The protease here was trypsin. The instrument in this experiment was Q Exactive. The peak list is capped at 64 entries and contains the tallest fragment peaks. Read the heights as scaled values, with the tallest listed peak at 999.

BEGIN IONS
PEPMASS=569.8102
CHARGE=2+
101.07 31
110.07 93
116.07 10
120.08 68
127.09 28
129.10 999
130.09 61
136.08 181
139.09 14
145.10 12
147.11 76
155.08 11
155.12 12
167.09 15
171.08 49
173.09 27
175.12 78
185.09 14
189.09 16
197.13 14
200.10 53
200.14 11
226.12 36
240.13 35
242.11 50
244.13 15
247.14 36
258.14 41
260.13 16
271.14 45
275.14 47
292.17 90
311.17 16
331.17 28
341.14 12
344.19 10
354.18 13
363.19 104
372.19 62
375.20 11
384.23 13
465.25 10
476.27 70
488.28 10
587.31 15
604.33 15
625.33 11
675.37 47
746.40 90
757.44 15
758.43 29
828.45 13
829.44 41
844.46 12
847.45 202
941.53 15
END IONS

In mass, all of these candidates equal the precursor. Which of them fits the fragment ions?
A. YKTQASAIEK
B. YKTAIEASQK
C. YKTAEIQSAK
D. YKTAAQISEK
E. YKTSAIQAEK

D fits best. A count of matched b and y ions gives 5 for A, 6 for B, 6 for C, 9 for D and 5 for E.

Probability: 99%
Fragment annotation: y1 at 147.11, y3 at 363.19, y4 at 476.27, y5 at 604.33, y6 at 675.37, y7 at 746.40, y8 at 847.45, y9^2 at 488.28, b2 at 292.17, y1-H2O at 129.10, y1-NH3 at 130.09, y2-H2O at 258.14, y5-NH3 at 587.31, y8-H2O at 829.44, b2-NH3 at 275.14, b3-H2O at 375.20, TAA-H2O internal at 226.12, TAA internal at 244.13, AAQ internal at 271.14, TAAQ internal at 372.19, AAQI internal at 384.23, imm Q at 101.07, imm Y at 136.08